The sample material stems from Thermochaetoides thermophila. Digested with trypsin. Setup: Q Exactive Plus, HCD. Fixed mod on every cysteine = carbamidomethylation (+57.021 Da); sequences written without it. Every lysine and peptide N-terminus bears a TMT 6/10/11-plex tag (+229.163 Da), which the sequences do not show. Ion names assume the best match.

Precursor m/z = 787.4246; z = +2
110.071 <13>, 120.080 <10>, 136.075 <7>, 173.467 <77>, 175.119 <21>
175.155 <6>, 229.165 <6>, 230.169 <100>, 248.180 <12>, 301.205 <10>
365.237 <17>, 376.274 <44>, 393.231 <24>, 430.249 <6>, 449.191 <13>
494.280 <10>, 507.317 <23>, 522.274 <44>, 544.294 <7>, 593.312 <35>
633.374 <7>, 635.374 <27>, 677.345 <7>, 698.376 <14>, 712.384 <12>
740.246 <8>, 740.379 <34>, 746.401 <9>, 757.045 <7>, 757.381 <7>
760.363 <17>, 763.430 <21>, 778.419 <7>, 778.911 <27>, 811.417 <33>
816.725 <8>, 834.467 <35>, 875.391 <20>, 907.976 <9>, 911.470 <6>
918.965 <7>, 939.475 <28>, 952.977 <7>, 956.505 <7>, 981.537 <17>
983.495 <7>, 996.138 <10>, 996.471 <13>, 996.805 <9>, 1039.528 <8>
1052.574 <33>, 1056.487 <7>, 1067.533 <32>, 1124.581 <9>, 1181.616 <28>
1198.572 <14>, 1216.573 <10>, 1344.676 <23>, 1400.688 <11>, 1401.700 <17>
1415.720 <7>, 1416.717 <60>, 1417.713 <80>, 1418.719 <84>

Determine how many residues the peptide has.
9 residues long.

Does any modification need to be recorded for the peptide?
No, none to report.

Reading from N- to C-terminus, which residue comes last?
That is lysine (K).

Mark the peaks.
120.08 (imm(F)) | 136.08 (imm(Y)) | 230.17 (whole tag) | 365.24 (a1) | 376.27 (y1) | 393.23 (b1) | 494.28 (a2) | 507.32 (y2) | 522.27 (b2) | 593.31 (b3) | 635.37 (y3) | 712.38 (a4) | 740.38 (b4) | 746.40 (y4-NH3) | 763.43 (y4) | 778.42 (precursor-H2O²⁺) | 778.91 (precursor-NH3²⁺) | 811.42 (b5) | 834.47 (y5) | 939.48 (b6) | 981.54 (y6) | 1052.57 (y7) | 1067.53 (b7) | 1181.62 (y8) | 1198.57 (b8)

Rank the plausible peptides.
YEAFAQQMK
Estimated probability: 99%